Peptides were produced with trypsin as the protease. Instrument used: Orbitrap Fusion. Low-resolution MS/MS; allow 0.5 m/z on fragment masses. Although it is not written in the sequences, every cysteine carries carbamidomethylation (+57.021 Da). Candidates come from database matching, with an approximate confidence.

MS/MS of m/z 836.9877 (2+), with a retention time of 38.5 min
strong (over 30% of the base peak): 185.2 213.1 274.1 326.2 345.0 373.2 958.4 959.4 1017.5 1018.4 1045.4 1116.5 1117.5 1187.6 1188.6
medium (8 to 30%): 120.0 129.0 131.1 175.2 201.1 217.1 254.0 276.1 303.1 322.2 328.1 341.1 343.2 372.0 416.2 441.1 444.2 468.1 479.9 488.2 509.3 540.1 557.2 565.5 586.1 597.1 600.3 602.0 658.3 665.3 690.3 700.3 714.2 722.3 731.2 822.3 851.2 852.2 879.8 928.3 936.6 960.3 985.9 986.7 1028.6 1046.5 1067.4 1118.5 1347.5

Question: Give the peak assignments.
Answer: 213.1 b2, 185.2 a2, 959.4 b9, 958.4 y8, 1187.6 y11, 1116.5 y10, 1045.4 y9, 326.2 b3, 373.2 y3, 1188.6 y11 13C, 1117.5 y10 13C, 1046.5 y9 13C, 488.2 y4, 1347.5 y12, 960.3 b9 13C, 557.2 b5, 468.1 b4-H2O, 129.0 y1-H2O, 120.0 immonium F, 600.3 a6, 479.9 y8(2+)

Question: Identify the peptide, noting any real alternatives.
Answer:
1. IVLCAASPFLLDLLK | 99%

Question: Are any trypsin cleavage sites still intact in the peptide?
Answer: The peptide contains none.